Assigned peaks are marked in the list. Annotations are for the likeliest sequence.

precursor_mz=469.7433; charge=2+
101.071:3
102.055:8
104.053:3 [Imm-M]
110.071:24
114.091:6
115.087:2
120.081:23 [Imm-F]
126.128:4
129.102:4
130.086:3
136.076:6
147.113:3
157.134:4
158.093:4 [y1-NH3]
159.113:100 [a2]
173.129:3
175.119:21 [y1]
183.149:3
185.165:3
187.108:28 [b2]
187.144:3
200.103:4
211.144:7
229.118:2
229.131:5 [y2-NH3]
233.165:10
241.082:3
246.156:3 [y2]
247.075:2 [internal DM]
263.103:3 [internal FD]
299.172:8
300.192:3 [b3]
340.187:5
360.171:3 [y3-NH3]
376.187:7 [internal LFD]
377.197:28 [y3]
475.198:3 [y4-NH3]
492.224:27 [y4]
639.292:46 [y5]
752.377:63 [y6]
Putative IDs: {"SVLFDMAR": "99%"}
Modified residues: none; Molecular formula: C41H67N11O12S; Monoisotopic mass: 937.4691 Da; Mass error: +3.1 ppm; Intensity explained: 76%; Bonds covered: 6 of 7; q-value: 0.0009; Precursor neutral mass: 937.472 Da

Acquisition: Proteins were proteolysed with trypsin. Ions fragmented via HCD.